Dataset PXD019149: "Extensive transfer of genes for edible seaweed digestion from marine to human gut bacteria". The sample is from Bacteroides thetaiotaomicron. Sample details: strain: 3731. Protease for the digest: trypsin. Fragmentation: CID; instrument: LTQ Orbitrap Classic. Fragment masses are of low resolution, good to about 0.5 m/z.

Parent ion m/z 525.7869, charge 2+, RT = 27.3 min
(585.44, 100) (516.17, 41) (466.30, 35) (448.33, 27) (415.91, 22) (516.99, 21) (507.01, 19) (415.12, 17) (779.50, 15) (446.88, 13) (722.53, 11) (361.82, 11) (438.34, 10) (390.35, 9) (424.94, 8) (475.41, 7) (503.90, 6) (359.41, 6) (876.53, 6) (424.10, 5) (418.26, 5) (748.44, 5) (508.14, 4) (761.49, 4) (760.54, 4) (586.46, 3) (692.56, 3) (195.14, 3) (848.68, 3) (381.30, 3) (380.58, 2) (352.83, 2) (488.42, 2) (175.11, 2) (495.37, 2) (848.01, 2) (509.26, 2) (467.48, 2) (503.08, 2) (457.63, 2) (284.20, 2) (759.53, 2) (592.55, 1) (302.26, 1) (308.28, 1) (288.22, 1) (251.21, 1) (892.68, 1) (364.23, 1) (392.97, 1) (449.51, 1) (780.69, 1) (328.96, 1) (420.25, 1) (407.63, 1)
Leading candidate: TGLGHPEALR (99%)
PTMs: none | Error: -2.4 ppm | Explained intensity: 57% | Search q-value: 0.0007 | Neutral mass: 1049.559 Da | Residues whose order the peaks leave open: A8-L9
Assignments: 175.11 y1, 352.83 y6-H2O²⁺, 359.41 y3, 361.82 y6²⁺, 381.30 y7-H2O²⁺, 390.35 y7²⁺, 446.88 y8²⁺, 448.33 b5-H2O, 449.51 b5-H2O iso1, 466.30 b5, 467.48 b5 iso1, 475.41 y9²⁺, 488.42 y4, 585.44 y5, 586.46 y5 iso1, 692.56 b7, 722.53 y6, 761.49 y7-H2O, 779.50 y7, 780.69 y7 iso1, 876.53 b9